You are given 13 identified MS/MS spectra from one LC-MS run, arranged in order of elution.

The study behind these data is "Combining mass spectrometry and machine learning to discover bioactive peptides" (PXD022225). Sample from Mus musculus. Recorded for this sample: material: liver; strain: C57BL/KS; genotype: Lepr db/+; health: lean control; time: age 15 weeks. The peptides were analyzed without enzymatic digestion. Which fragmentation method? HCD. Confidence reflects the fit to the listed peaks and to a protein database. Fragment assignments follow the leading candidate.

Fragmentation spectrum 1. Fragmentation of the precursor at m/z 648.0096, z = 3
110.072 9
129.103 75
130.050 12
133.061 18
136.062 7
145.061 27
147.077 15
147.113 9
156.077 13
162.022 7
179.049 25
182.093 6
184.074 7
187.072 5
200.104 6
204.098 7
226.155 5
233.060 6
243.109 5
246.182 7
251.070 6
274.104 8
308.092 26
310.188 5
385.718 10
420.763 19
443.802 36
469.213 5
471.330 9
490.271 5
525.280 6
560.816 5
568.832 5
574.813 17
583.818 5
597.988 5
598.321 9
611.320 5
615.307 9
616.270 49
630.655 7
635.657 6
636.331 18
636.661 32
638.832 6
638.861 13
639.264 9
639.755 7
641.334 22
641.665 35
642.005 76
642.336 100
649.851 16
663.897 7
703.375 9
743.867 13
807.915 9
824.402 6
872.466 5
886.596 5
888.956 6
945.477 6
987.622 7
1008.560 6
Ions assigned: y1 = 133.06, b2-H2O = 182.09, y2-NH3 = 187.07, b2 = 200.10, y2 = 204.10, b3-H2O = 310.19, b10-H2O^2 = 490.27, b12-H2O^2 = 611.32, parent-H2O^3 = 642.01, parent-NH3^3 = 642.34, y7 = 703.38, y15^2 = 743.87, y16^2 = 807.92, y9 = 945.48
Suggested sequence: QAKKGVEGAQNQGKKGEAN (strong, 90%)

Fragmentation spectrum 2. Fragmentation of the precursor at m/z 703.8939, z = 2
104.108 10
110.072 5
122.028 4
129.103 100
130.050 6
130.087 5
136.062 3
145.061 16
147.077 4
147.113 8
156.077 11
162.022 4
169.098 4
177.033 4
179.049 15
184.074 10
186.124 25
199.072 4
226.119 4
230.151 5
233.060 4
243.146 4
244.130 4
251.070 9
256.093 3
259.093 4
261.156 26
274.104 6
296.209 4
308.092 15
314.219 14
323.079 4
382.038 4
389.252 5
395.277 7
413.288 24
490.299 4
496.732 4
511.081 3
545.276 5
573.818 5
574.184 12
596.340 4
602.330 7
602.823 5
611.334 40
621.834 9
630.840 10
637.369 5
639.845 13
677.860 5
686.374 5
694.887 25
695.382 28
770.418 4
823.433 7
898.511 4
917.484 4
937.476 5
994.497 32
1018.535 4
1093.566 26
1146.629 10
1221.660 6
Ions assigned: y1-H2O = 129.10, y1-NH3 = 130.09, y1 = 147.11, b2-NH3 = 169.10, b2 = 186.12, int TK = 230.15, y2-H2O = 243.15, y2-NH3 = 244.13, y2 = 261.16, b3-H2O = 296.21, b3 = 314.22, y3 = 389.25, b4-H2O = 395.28, b4 = 413.29, y4 = 490.30, b11^2 = 573.82, y11-H2O^2 = 602.33, y11-NH3^2 = 602.82, y11^2 = 611.33, b12-H2O^2 = 621.83, b12^2 = 630.84, y5 = 637.37, parent-H2O^2 = 694.89, parent-NH3^2 = 695.38, b8 = 770.42, y7 = 823.43, b9 = 917.48, y8 = 937.48, y9 = 994.50, b10 = 1018.54, y10 = 1093.57, b11 = 1146.63, y11 = 1221.66
Suggested sequence: GKKVGNGEFTKNK (very strong, 99%)

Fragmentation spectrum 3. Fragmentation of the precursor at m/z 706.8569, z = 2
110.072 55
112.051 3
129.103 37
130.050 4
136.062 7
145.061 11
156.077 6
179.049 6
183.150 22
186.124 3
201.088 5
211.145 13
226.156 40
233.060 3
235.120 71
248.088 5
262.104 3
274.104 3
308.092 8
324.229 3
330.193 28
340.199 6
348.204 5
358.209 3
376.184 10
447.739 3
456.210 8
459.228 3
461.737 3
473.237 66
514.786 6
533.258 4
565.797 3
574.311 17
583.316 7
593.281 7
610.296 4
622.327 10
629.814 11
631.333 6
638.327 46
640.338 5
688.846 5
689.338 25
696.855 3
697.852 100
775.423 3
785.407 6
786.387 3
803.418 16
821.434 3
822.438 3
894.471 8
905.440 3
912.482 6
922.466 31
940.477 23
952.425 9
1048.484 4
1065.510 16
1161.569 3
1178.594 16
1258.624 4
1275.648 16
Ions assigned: immonium H = 110.07, int PI-CO = 183.15, int PI = 211.15, int PK = 226.16, b2 = 235.12, y2 = 248.09, int PIL = 324.23, b3-H2O = 330.19, int PKN = 340.20, b3 = 348.20, y3 = 376.18, y4-NH3 = 456.21, b8-H2O^2 = 461.74, y4 = 473.24, y9^2 = 533.26, b10-H2O^2 = 574.31, b10^2 = 583.32, y5 = 610.30, y11-NH3^2 = 629.81, b11-H2O^2 = 631.33, y11^2 = 638.33, b11^2 = 640.34, parent-H2O^2 = 697.85, a7 = 775.42, b7-H2O = 785.41, b7-NH3 = 786.39, b7 = 803.42, a8 = 912.48, b8-H2O = 922.47, b8 = 940.48, y8 = 952.43, y9-NH3 = 1048.48, y9 = 1065.51, y10-NH3 = 1161.57, y10 = 1178.59, y11-NH3 = 1258.62, y11 = 1275.65
Suggested sequence: HPILNNNHPKND (very strong, 99%)

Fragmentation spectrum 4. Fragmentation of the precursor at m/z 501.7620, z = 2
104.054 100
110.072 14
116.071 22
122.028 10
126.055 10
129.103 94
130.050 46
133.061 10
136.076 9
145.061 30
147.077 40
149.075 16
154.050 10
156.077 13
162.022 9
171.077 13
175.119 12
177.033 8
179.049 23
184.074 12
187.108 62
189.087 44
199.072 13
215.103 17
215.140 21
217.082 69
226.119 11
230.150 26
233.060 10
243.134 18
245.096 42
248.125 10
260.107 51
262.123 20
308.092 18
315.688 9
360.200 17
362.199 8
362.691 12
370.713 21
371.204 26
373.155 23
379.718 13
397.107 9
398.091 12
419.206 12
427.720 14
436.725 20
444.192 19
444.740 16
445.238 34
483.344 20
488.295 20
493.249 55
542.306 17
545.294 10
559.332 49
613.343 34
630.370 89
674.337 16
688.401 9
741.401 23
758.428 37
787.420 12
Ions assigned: immonium M = 104.05, y1 = 133.06, b2 = 245.10, int MQ = 260.11, y6^2 = 315.69, y3 = 360.20, y7-NH3^2 = 371.20, b3 = 373.16, y7^2 = 379.72, y8-NH3^2 = 436.73, b4 = 444.19, y8^2 = 445.24, y4 = 488.30, parent-NH3^2 = 493.25, y5-NH3 = 542.31, y5 = 559.33, y6-NH3 = 613.34, y6 = 630.37, y7-NH3 = 741.40, y7 = 758.43
Suggested sequence: (ac)-AMQAAKRAN (very strong, 99%)

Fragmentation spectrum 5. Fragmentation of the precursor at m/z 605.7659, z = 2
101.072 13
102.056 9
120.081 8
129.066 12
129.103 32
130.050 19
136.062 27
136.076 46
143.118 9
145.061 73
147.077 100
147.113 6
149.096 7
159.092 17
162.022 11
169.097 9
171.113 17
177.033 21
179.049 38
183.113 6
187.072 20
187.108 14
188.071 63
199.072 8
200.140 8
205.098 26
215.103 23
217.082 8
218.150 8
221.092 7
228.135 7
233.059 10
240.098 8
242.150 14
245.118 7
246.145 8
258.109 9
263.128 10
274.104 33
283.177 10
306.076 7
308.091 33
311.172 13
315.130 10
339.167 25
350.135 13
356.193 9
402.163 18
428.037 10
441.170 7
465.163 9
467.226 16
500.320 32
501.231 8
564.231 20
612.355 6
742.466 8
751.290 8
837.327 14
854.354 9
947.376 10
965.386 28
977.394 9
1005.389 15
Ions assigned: immonium Q = 101.07, immonium E = 102.06, y2-H2O = 129.07, immonium Y = 136.08, y2 = 147.08, a2 = 187.11, b2 = 215.10, y3-H2O = 228.14, y3 = 246.15, int GES = 274.10, int GEQ = 315.13, int YGE = 350.14, y4-H2O = 356.19, int SGEQ = 402.16, int DYGE = 465.16, b5 = 564.23, b8 = 837.33, b9-H2O = 947.38, b9 = 965.39
Suggested sequence: VDYGESGEQVAG (strong, 90%)

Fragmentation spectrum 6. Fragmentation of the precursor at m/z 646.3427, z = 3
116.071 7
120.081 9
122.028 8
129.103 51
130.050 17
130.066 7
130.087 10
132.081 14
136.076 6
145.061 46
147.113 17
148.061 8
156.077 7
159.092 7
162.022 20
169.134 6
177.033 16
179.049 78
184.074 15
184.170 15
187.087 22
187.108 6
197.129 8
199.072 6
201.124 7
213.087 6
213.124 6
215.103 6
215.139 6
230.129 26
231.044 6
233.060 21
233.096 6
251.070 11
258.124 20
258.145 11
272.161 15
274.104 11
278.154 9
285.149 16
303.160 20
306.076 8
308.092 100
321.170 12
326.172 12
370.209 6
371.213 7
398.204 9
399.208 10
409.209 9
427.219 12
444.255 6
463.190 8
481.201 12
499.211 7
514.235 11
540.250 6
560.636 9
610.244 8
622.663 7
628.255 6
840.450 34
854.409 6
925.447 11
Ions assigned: immonium F = 120.08, y1-H2O = 129.10, y1-NH3 = 130.09, y1 = 147.11, immonium W = 159.09, a2 = 230.13, b2 = 258.12, y2 = 278.15, y16^3 = 560.64, y17^3 = 622.66, y16^2 = 840.45, y7 = 854.41, y8 = 925.45
Suggested sequence: AWGGKAANKKATQEAFMK (strong, 90%)

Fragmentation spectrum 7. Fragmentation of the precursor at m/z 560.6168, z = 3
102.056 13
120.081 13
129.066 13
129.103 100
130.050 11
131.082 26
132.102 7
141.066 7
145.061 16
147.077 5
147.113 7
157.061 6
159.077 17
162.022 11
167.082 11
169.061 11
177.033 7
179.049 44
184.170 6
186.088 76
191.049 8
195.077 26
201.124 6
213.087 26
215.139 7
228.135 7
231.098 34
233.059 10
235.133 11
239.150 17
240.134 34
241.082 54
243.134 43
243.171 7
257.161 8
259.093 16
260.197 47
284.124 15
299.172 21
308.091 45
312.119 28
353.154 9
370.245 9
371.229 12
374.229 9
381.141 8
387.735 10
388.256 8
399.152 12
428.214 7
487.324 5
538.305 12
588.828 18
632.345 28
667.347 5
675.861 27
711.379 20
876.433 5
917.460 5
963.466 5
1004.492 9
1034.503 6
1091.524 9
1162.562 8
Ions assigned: a1 = 102.06, immonium F = 120.08, y1 = 132.10, a2 = 231.10, b2-H2O = 241.08, y2-NH3 = 243.17, b2 = 259.09, y2 = 260.20, b3-H2O = 312.12, y3-H2O = 370.25, y3-NH3 = 371.23, y3 = 388.26, b4-H2O = 399.15, y4 = 487.32, y9^2 = 538.31, y10^2 = 588.83, y11^2 = 632.35, y12-NH3^2 = 667.35, y12^2 = 675.86, y13^2 = 711.38
Suggested sequence: EEASSTGRNFNVQKI (very strong, 99%)

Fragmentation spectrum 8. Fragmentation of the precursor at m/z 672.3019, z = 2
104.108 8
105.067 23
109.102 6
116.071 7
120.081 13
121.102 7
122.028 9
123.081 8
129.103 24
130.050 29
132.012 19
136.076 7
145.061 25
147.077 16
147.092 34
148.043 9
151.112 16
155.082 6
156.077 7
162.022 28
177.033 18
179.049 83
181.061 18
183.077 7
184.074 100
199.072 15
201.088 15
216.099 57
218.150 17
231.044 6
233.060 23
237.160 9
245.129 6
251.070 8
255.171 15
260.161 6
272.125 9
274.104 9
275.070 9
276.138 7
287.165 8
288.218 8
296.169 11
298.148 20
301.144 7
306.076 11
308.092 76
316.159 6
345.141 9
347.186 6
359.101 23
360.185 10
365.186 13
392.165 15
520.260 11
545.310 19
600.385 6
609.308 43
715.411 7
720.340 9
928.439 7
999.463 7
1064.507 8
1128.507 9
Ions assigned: immonium F = 120.08, b2-NH3 = 199.07, b2 = 216.10, y2 = 218.15, b3 = 345.14, y3 = 365.19, y5-CH4SO = 545.31, y5 = 609.31, y6-H2O = 720.34, y8 = 999.46, y9-CH4SO = 1064.51, y9 = 1128.51
Suggested sequence: SQENFEPFM(ox)KA (very strong, 99%)

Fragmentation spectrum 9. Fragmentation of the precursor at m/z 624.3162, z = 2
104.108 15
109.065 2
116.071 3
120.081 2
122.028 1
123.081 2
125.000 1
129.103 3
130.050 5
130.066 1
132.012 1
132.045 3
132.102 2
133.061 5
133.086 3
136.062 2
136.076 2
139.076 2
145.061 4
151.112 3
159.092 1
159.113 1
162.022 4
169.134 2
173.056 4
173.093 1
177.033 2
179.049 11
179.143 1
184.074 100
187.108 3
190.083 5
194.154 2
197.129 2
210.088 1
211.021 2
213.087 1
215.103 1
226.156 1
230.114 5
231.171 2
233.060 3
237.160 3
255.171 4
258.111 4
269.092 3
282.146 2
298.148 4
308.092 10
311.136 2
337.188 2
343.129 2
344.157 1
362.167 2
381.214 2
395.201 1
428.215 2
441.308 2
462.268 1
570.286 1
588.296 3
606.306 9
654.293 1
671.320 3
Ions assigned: y1 = 132.10, b2-NH3 = 213.09, b2 = 230.11, y2 = 231.17, b3 = 344.16, b6-NH3 = 654.29, b6 = 671.32
Suggested sequence: TQNPMVTGTSVL (strong, 90%)

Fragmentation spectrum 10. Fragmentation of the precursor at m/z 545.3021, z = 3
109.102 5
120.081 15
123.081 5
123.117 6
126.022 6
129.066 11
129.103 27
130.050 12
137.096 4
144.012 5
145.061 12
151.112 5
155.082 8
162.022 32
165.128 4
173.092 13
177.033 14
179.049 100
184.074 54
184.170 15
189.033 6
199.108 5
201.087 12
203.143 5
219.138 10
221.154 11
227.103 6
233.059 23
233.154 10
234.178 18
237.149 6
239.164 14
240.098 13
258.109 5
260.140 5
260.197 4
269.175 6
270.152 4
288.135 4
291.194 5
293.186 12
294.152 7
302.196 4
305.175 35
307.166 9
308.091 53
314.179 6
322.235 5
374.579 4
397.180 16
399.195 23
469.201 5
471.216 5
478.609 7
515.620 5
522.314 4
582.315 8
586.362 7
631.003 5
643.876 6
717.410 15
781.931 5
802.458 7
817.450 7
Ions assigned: immonium F = 120.08, y1-H2O = 129.10, a2 = 173.09, b2 = 201.09, y2 = 260.20, y5^2 = 322.24, y12^3 = 478.61, y9^2 = 522.31, y10^2 = 586.36, y11^2 = 643.88, y12^2 = 717.41, y13^2 = 781.93, parent^2 = 817.45
Suggested sequence: AEFDKAAEEVKRLK (strong, 90%)

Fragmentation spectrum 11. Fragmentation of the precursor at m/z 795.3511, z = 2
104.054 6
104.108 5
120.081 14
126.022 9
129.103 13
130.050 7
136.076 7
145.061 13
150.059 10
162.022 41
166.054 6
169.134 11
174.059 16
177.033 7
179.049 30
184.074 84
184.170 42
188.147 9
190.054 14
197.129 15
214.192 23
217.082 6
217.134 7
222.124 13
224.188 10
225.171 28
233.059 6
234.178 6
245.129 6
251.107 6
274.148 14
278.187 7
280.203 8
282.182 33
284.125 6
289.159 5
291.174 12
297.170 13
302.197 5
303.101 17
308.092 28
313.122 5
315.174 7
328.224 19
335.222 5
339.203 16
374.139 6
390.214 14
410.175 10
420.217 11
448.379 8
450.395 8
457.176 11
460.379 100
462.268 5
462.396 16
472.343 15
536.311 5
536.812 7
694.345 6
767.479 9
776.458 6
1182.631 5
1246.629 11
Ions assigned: immonium M = 104.05, y1 = 150.06, b1 = 174.06, y2 = 251.11, b2 = 303.10, b3 = 374.14, b4-H2O = 457.18
Suggested sequence: (ac)-MEATLEQHLEDTM (strong, 90%)

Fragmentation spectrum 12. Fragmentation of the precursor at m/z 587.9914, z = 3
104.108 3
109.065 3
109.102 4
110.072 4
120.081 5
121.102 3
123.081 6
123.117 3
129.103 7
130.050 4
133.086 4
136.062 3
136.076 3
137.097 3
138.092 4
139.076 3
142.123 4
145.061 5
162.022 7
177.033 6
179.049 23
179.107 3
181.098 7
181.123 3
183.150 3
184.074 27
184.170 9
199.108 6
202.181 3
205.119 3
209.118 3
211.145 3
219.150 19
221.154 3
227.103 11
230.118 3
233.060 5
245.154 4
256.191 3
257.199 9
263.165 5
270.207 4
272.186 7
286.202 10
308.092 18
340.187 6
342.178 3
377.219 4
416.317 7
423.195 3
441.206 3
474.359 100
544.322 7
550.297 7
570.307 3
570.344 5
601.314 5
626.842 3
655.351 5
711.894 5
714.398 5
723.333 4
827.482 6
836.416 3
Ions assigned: immonium H = 110.07, a2 = 183.15, y2 = 205.12, b2 = 211.15, b3 = 340.19, y3 = 342.18, y15^3 = 550.30, y5 = 601.31, y11^2 = 626.84, y12^2 = 655.35, y13^2 = 711.89, y6 = 714.40, y7 = 827.48, b8 = 836.42
Suggested sequence: IPELGPNDVLLKMHSV (strong, 90%)

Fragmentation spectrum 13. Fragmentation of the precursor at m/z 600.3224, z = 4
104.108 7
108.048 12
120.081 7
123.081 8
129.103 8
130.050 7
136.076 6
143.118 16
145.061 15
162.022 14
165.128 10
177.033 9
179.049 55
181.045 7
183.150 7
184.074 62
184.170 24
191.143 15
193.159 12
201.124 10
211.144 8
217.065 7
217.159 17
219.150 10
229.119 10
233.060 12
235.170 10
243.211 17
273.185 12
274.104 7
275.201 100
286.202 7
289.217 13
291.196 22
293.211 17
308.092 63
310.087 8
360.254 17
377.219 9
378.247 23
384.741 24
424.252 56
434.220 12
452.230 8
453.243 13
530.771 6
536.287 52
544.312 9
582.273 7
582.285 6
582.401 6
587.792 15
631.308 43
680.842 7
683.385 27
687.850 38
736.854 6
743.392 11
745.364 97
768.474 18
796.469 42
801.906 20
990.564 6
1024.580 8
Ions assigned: y1-H2O = 130.05, a2 = 143.12, y9^2 = 530.77, y10^2 = 587.79, y11^2 = 631.31, b6 = 683.39, y12^2 = 687.85, y13-NH3^2 = 736.85, y19^3 = 743.39, y13^2 = 745.36, a7 = 768.47, b7 = 796.47, y14^2 = 801.91, b9 = 1024.58
Suggested sequence: GILRENIIDLSNANRCLQARE (strong, 90%)